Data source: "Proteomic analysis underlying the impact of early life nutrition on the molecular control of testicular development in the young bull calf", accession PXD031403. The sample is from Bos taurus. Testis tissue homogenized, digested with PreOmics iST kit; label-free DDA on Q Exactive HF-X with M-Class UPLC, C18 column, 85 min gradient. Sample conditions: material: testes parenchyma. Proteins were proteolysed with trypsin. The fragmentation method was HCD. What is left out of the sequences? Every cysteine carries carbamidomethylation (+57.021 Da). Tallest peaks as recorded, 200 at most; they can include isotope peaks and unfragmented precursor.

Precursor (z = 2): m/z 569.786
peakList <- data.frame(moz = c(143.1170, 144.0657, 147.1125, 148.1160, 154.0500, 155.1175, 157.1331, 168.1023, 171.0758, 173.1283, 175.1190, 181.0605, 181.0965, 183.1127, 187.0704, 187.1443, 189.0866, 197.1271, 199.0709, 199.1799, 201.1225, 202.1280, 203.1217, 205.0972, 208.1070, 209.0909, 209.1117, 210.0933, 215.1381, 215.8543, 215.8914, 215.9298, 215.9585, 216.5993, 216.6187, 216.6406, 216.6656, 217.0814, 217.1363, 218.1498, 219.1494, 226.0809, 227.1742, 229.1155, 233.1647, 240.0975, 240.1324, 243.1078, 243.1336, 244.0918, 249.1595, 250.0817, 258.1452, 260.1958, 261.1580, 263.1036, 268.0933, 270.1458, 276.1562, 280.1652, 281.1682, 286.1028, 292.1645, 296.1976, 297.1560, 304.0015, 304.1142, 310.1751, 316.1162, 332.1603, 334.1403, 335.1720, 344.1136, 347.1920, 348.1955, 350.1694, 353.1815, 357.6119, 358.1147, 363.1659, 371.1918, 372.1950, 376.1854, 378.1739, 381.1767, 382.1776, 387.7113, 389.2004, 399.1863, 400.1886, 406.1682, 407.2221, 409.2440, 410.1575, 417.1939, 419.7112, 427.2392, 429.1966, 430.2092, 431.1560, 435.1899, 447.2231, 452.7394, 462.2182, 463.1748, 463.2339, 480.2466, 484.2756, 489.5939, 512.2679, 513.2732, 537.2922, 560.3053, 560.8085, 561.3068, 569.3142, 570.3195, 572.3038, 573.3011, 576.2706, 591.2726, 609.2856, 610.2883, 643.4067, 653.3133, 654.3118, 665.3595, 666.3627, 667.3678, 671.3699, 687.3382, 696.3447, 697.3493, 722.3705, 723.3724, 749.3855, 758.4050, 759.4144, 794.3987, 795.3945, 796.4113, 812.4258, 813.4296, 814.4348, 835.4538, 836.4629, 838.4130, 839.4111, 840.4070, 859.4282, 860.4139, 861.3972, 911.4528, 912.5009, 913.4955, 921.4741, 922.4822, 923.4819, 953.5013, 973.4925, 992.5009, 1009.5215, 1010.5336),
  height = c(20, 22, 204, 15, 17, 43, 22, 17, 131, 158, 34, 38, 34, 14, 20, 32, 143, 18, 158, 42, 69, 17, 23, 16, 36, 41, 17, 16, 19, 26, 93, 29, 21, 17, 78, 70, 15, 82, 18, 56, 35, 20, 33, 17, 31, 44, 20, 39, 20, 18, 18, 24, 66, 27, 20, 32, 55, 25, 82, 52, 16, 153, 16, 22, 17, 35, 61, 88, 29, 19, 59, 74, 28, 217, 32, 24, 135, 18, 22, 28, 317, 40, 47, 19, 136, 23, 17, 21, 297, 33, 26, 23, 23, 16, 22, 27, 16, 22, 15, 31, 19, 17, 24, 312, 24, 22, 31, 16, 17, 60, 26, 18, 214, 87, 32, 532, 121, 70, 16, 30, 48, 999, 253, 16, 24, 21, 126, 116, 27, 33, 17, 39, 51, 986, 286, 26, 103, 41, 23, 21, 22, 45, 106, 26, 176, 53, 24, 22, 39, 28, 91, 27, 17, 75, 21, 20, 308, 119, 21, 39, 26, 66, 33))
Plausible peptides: {"ESSLLFDAEK": "99%"}
Modifications: none
Explained intensity: 53%
Cleavages seen: 9 of 9
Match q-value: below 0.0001
Protein's organism: Bos taurus
Order taken from the database: none
Explained peaks: 147.1125: y1+, 276.1562: y2+, 347.1920: y3+, 462.2182: y4+, 609.2856: y5+, 722.3705: y6+, 835.4538: y7+, 922.4822: y8+, 1009.5215: y9+, 217.0814: b2+, 304.1142: b3+, 417.1939: b4+, 258.1452: y2-H2O+, 591.2726: y5-H2O+, 452.7394: y8-H2O++, 992.5009: y9-NH3+, 199.0709: b2-H2O+, 286.1028: b3-H2O+, 399.1863: b4-H2O+, 512.2679: b5-H2O+, 189.0866: a2+, 389.2004: a4+, 173.1283: int SL-CO, 183.1127: int SL-H2O, 187.0704: int DA, 199.1799: int LL-CO, 201.1225: int SL, 227.1742: int LL, 233.1647: int LF-CO, 261.1580: int LF, 263.1036: int FD, 334.1403: int FDA, 376.1854: int LFD, 447.2231: int LFDA, 148.1160: y1+ 13C, 202.1280: int SL 13C, 348.1955: y3+ 13C, 400.1886: b4-H2O+ 13C, 513.2732: b5-H2O+ 13C, 610.2883: y5+ 13C, 723.3724: y6+ 13C, 836.4629: y7+ 13C, 923.4819: y8+ 13C, 1010.5336: y9+ 13C
Probably co-isolated: ESYSVYVYK [z=2] - 310.1751: y2+, 409.2440: y3+, 572.3038: y4+, 671.3699: y5+, 758.4050: y6+, 921.4741: y7+